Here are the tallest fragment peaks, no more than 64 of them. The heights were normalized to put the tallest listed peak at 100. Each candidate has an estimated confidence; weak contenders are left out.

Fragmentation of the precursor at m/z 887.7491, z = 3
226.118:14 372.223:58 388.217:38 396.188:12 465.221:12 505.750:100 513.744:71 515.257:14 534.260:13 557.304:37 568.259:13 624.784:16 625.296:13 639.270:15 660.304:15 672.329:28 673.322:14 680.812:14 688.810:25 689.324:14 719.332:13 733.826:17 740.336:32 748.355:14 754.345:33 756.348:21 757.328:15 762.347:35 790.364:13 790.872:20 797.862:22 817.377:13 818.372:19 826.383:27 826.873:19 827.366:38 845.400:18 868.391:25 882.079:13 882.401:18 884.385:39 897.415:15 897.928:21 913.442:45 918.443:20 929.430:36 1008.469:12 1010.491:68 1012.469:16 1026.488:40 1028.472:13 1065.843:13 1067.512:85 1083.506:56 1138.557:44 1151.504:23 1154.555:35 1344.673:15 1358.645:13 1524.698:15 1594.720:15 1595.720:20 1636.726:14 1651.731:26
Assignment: GAP[Oxidation]GDRGEAGPP[Oxidation]GPAGFAGPP[Oxidation]GADGQPGAK, 0.35
Observed mass: 2660.225 Da
Fragment annotation: 226.12 is QP internal; 372.22 is y4; 396.19 is P[Oxidation]GPAG internal; 505.75 is y11++; 534.26 is y12++; 557.30 is y6; 624.78 is b14++; 660.30 is b15++; 672.33 is y7; 688.81 is b16++; 762.35 is b17++; 797.86 is b18++; 817.38 is b19-H2O++; 826.38 is b19++; 827.37 is b9; 882.08 is precursor-NH3+++; 884.39 is b10; 913.44 is y10; 1010.49 is y11; 1067.51 is y12; 1138.56 is y13; 1151.50 is b13; 1594.72 is b18; 1595.72 is b18 13C; 1651.73 is b19

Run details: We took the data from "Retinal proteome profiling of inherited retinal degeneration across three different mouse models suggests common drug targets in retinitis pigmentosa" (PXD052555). Material from Mus musculus was analysed. Recorded for this sample: material: retina; genotype: Pde6b rd10 homozygous; health: retinitis pigmentosa model; time: postnatal day 38; setting: dark rearing to postnatal day 28, then cyclic light rearing for 9 days; sex: female. Proteins were cut into peptides with trypsin. Measured on Q Exactive (HCD).